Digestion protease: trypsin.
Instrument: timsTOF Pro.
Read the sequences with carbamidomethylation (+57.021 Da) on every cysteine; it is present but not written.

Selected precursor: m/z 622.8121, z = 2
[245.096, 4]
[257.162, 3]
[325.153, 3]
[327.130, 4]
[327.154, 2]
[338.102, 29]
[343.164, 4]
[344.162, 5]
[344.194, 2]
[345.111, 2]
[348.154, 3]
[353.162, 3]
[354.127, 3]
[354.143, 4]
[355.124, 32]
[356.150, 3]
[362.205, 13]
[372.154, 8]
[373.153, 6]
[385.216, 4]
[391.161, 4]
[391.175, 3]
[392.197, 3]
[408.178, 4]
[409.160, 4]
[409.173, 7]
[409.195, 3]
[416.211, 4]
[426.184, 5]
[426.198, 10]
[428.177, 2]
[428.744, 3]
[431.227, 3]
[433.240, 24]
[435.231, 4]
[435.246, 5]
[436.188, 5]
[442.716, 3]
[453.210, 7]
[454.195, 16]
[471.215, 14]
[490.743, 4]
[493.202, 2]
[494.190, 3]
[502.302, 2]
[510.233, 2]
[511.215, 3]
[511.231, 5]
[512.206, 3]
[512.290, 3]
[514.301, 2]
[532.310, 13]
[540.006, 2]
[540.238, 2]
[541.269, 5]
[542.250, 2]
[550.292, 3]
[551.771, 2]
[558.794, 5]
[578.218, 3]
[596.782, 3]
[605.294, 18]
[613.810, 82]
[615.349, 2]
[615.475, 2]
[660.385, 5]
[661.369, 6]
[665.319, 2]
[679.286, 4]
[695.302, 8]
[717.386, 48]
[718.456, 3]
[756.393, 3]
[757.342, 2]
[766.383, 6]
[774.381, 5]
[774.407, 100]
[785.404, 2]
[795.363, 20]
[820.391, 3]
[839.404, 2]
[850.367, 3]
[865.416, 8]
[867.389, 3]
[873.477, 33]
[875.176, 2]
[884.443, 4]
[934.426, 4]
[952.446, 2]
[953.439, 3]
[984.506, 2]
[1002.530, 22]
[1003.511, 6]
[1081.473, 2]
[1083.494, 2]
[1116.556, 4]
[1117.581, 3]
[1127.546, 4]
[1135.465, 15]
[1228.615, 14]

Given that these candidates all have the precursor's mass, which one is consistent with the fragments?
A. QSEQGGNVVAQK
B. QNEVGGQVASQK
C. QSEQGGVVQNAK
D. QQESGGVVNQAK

Best fit: B

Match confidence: 99%
Interpreted peaks: 257.162: y2-H2O, 325.153: internal-NEV-H2O, 343.164: internal-NEV, 344.162: a3, 344.194: y3-H2O, 354.143: b3-H2O, 355.124: b3-NH3, 362.205: y3, 372.154: b3, 416.211: y4-NH3, 433.240: y4, 453.210: b4-H2O, 454.195: b4-NH3, 471.215: b4, 510.233: b5-H2O, 511.215: b5-NH3, 514.301: y5-H2O, 532.310: y5, 558.794: y11^2, 613.810: parent-H2O^2, 695.302: b7-H2O, 717.386: y7, 756.393: y8-H2O, 774.407: y8, 795.363: b8-NH3, 865.416: b9-H2O, 873.477: y9, 952.446: b10-H2O, 953.439: b10-NH3, 984.506: y10-H2O, 1002.530: y10, 1081.473: b11-NH3, 1116.556: y11